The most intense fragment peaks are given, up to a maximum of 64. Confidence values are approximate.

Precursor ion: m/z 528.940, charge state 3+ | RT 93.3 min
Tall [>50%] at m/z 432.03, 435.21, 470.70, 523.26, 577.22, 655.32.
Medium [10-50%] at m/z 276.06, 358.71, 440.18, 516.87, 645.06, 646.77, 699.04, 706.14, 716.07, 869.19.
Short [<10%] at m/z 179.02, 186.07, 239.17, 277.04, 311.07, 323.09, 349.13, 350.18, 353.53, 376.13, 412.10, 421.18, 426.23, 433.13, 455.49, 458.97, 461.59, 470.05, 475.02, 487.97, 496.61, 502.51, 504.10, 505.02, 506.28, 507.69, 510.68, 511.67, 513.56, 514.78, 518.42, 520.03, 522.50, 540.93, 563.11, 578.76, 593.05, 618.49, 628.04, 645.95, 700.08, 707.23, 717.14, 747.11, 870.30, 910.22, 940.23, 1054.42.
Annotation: y1+ +C[+57.0215] = 179.02, y2+ +P = 276.06, y3+ +R = 432.03, y5+ +NV = 645.06, y5++ = 323.09, y6+ +A = 716.07, y6++ = 358.71, y7++ +Y = 440.18, y8++ +L = 496.61, b3+ +[+229.1629]-TFD = 593.05, b4+ +L = 706.14, b5+ +Y = 869.19, b5++ = 435.21, b6+ +A = 940.23, b6++ = 470.70, b7+ +N = 1054.42, b8++ +V = 577.22, b9++ +R = 655.32, y6-NH3+ = 699.04, b9-NH3++ or b9-H2O++ = 646.77, y3+ iso1 = 433.13, y5+ iso1 = 645.95, y6-NH3+ iso1 = 700.08, b4+ iso1 = 707.23, y6+ iso1 = 717.14, b5+ iso1 = 870.30
First choice: [+229.1629]-TFDLYANVRPC[+57.0215]
Assignment confidence: 99%
Lower-ranked matches: -
Molecular formula: C68[13C]4H110N17[15N]O20S | Theoretical neutral mass: 1583.7969 Da | Explained intensity: 77% | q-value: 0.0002 | Source protein: Isocitrate dehydrogenase [NAD] subunit alpha, mitochondrial (Idh3a, Q9D6R2) | Taxon: Mus musculus | Termini: one end was not made by the enzyme | Order not fixed by the main ion series: T1-D3

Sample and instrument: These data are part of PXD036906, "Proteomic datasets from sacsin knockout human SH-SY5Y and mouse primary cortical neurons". The sample material stems from Mus musculus. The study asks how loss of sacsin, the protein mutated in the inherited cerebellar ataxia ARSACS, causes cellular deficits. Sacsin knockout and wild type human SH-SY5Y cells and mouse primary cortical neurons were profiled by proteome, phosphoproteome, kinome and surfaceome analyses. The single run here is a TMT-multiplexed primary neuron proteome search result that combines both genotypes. Peptides were generated by digestion with trypsin. The spectra were recorded with CID fragmentation. Low-resolution MS/MS; allow 0.5 m/z on fragment masses.